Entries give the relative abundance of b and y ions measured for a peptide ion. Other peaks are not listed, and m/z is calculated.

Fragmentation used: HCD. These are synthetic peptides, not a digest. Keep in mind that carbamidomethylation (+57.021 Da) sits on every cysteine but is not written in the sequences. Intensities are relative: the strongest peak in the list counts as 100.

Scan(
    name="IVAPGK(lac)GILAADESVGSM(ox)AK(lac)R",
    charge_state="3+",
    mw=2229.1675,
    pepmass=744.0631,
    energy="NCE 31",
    mz=np.array([175.119,213.160,284.197,297.157,340.673,369.184,375.235,404.750,418.718,446.272,461.292,462.234,496.811,532.329,584.269,589.843,593.308,638.387,654.364,680.340,695.409,737.361,808.493,836.429,921.577,923.461,925.470,973.996,992.614,1052.504,1063.651,1167.531,1178.678,1238.568,1307.721,1309.605,1422.689,1849.932]),
    intensity=np.array([36,35,20,6,2,5,7,6,8,20,8,1,8,2,1,1,11,30,1,21,8,100,23,13,15,23,1,13,21,3,4,7,1,3,1,5,1,1]),
    label=["y1","b2","b3","y4++","y5++","y6++","y2","b8++","y7++","y3","b9++","y8++","b10++","b11++","y10++","b12++","y4","b6","b13++","y5","b7","y6","b8","y7","b9","y8","y17++","y18++","b10","y9","b11","y10","b12","y11","b13","y12","y13","y17"]
)

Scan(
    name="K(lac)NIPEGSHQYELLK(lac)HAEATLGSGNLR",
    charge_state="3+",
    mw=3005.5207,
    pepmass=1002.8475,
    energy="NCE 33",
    mz=np.array([175.119,288.203,315.166,428.250,459.267,546.299,603.321,613.318,678.315,713.376,716.405,734.857,769.918,817.453,826.460,888.490,890.981,959.987,995.505,1017.532,1036.542,1060.026,1063.517,1088.569,1095.545,1105.072,1148.588,1177.098,1225.628,1241.620,1290.146,1346.688,1425.745,1468.707,1538.828,1581.791,1651.913,1780.955,1781.907,1944.019]),
    intensity=np.array([13,3,100,43,3,3,19,14,2,7,11,2,4,18,2,26,1,2,3,33,2,2,2,48,2,6,2,10,45,4,64,5,16,5,8,7,6,4,7,4]),
    label=["y1","y2","b2","b3","y4","y5","y6","y12++","b11++","y13++","y7","b12++","y14++","y8","y15++","y9","y16++","b15++","b16++","y10","y18++","b17++","b9","y11","b18++","y19++","y20++","y21++","y12","y22++","y23++","y24++","y13","b12","y14","b13","y15","y16","b14","y17"]
)

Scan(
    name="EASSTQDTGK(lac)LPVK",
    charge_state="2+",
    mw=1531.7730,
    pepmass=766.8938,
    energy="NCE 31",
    mz=np.array([147.113,201.087,246.181,288.119,343.234,375.151,456.318,529.298,539.238,656.434,666.854,702.372,713.456,719.284,814.503,929.530,1057.589,1158.636,1190.554,1245.668,1332.701]),
    intensity=np.array([82,22,7,11,100,4,18,4,3,1,1,1,20,2,17,28,14,8,1,2,1]),
    label=["y1","b2","y2","b3","y3","b4","y4","y9++","b10++","y5","y12++","y13++","y6","b7","y7","y8","y9","y10","b11","y11","y12"]
)

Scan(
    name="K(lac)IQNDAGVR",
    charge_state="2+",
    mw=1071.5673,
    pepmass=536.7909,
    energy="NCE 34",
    mz=np.array([175.119,274.187,314.207,331.209,371.690,380.191,402.246,436.733,442.266,517.273,556.309,631.316,671.336,759.374,872.458]),
    intensity=np.array([7,1,12,6,1,1,27,1,4,8,1,26,1,100,24]),
    label=["y1","y2","b2","y3","b6++","y7++","y4","y8++","b3","y5","b4","y6","b5","y7","y8"]
)

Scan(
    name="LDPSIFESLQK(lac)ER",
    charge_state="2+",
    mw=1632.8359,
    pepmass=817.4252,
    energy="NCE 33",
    mz=np.array([175.119,229.118,304.162,326.171,413.203,504.278,526.287,554.785,611.327,632.336,673.356,703.370,745.420,802.398,832.452,889.430,961.495,1002.514,1108.563,1130.573,1221.647,1308.679,1405.732,1520.759]),
    intensity=np.array([12,6,4,1,4,9,4,1,1,13,2,11,10,1,39,1,44,1,100,2,22,20,11,1]),
    label=["y1","b2","y2","b3","b4","y3","b5","y8++","y9++","y4","b6","y11++","y5","b7","y6","b8","y7","b9","y8","b10","y9","y10","y11","y12"]
)

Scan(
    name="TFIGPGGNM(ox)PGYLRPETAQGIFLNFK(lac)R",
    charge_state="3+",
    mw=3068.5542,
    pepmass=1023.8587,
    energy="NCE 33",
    mz=np.array([175.119,249.123,419.229,636.346,749.430,796.925,874.976,896.499,1041.560,1066.604,1090.087,1163.604,1194.663,1217.615,1249.136,1277.647,1326.174,1354.684,1366.748,1592.843]),
    intensity=np.array([25,41,4,11,6,5,5,14,7,15,100,10,5,19,5,6,5,21,9,13]),
    label=["y1","b2","b4","y4","y5","y13++","y14++","y6","y17++","y8","y18++","y19++","y9","b23++","y21++","y22++","y23++","y24++","y11","y13"]
)

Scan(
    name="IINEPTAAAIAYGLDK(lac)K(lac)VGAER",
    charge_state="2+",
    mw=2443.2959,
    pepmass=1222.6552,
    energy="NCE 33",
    mz=np.array([175.119,227.175,341.218,432.220,470.261,531.289,731.405,810.436,881.473,931.521,1046.548,1216.653,1379.717,1450.754,1563.838,1634.875,1705.912,1975.049]),
    intensity=np.array([69,46,65,44,26,34,19,11,19,78,20,70,55,100,36,34,16,16]),
    label=["y1","b2","b3","y4","b4","y5","y6","b8","b9","y7","y8","y10","y11","y12","y13","y14","y15","y18"]
)

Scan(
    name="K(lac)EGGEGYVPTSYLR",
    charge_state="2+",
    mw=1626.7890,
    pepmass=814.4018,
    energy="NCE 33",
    mz=np.array([175.119,288.203,330.166,387.187,444.209,451.266,538.298,573.251,630.273,639.346,736.399,793.336,835.467,892.405,998.531,1055.552,1184.595,1241.616,1298.638,1427.680]),
    intensity=np.array([15,4,21,11,4,4,5,5,2,5,100,4,24,2,11,44,10,11,72,16]),
    label=["y1","y2","b2","b3","b4","y3","y4","b5","b6","y5","y6","b7","y7","b8","y8","y9","y10","y11","y12","y13"]
)

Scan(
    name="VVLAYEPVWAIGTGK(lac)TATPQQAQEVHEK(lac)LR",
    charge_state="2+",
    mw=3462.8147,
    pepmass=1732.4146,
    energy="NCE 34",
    mz=np.array([175.119,199.144,288.203,312.228,383.265,488.319,546.329,617.362,675.371,754.421,772.424,853.489,871.492,982.532,1004.527,1057.572,1110.590,1128.609,1181.627,1241.693,1297.172,1309.686,1395.233,1534.797,1635.845,1706.882,1807.930]),
    intensity=np.array([21,38,12,44,41,24,22,37,37,61,15,28,13,28,4,12,18,16,22,4,8,11,7,100,17,15,21]),
    label=["y1","b2","y2","b3","b4","y3","b5","y4","b6","y5","b7","y6","b8","y7","y16++","b9","y8","b10","y9","b11","y22++","y10","y24++","y12","y13","y14","y15"]
)

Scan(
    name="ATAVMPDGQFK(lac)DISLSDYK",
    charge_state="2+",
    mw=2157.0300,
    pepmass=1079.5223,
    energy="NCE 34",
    mz=np.array([147.113,173.092,244.129,310.176,343.198,425.203,474.238,512.235,625.319,712.351,825.435,842.907,940.462,1140.578,1287.647,1472.727,1587.754,1684.807,1815.847]),
    intensity=np.array([23,20,75,52,95,16,7,33,15,58,40,24,55,38,40,33,13,100,9]),
    label=["y1","b2","b3","y2","b4","y3","b5","y4","y5","y6","y7","y14++","y8","y9","y10","y12","y13","y14","y15"]
)

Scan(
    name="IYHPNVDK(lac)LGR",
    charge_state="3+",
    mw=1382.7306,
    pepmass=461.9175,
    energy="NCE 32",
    mz=np.array([173.116,175.119,232.140,273.174,277.155,313.158,330.687,345.224,362.692,380.222,414.214,420.206,485.769,511.266,520.264,545.341,554.299,605.317,625.309,635.831,660.367,724.378,759.436,839.405,873.479,970.532,1039.521]),
    intensity=np.array([15,20,91,10,3,13,5,100,1,2,61,3,20,2,2,72,12,1,31,15,61,13,12,15,6,63,7]),
    label=["y3++","y1","y2","y4++","b2","b5++","y5++","y3","b6++","y6++","b3","b7++","y8++","b4","b8++","y4","y9++","b10++","b5","y10++","y5","b6","y6","b7","y7","y8","b8"]
)